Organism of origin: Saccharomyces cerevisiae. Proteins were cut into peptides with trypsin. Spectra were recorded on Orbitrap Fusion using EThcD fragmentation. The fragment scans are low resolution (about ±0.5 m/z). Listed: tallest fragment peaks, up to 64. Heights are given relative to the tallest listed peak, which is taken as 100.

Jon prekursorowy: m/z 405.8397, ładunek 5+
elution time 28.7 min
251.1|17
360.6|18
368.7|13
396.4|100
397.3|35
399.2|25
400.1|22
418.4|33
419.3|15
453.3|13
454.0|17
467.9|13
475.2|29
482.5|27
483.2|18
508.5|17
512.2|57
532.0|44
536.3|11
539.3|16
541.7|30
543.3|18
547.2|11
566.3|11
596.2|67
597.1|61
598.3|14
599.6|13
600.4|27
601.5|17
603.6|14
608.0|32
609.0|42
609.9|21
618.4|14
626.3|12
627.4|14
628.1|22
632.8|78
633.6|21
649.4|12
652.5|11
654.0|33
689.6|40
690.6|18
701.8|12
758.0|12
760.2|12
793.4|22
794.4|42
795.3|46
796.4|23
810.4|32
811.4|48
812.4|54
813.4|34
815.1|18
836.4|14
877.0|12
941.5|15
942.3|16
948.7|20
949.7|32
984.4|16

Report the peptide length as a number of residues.
17 residues in total.

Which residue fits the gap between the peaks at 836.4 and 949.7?
Taking the difference yields 113.3, in agreement with leucine or isoleucine (L/I), residue mass 113.1.

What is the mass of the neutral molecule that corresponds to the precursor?
2024.162 Da, i.e. (m/z − 1.00728) × 5.

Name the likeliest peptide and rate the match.
KRPNIIPIIEDARHPQK, near certain, 98%

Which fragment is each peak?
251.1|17 [?]
360.6|18 [?]
368.7|13 [?]
396.4|100 [?]
397.3|35 [?]
399.2|25 [c3]
400.1|22 [?]
418.4|33 [?]
419.3|15 [?]
453.3|13 [?]
454.0|17 [?]
467.9|13 [?]
475.2|29 [c8^2]
482.5|27 [?]
483.2|18 [?]
508.5|17 [?]
512.2|57 [?]
532.0|44 [c9^2]
536.3|11 [?]
539.3|16 [z9^2]
541.7|30 [?]
543.3|18 [?]
547.2|11 [y9^2]
566.3|11 [?]
596.2|67 [c10^2 or z10^2]
597.1|61 [?]
598.3|14 [?]
599.6|13 [?]
600.4|27 [?]
601.5|17 [?]
603.6|14 [?]
608.0|32 [?]
609.0|42 [?]
609.9|21 [?]
618.4|14 [?]
626.3|12 [c5]
627.4|14 [?]
628.1|22 [?]
632.8|78 [?]
633.6|21 [?]
649.4|12 [z5]
652.5|11 [y11^2]
654.0|33 [c11^2]
689.6|40 [c12^2]
690.6|18 [?]
701.8|12 [?]
758.0|12 [?]
760.2|12 [?]
793.4|22 [?]
794.4|42 [?]
795.3|46 [?]
796.4|23 [?]
810.4|32 [?]
811.4|48 [?]
812.4|54 [?]
813.4|34 [?]
815.1|18 [?]
836.4|14 [c7]
877.0|12 [?]
941.5|15 [?]
942.3|16 [?]
948.7|20 [c16^2]
949.7|32 [c8]
984.4|16 [?]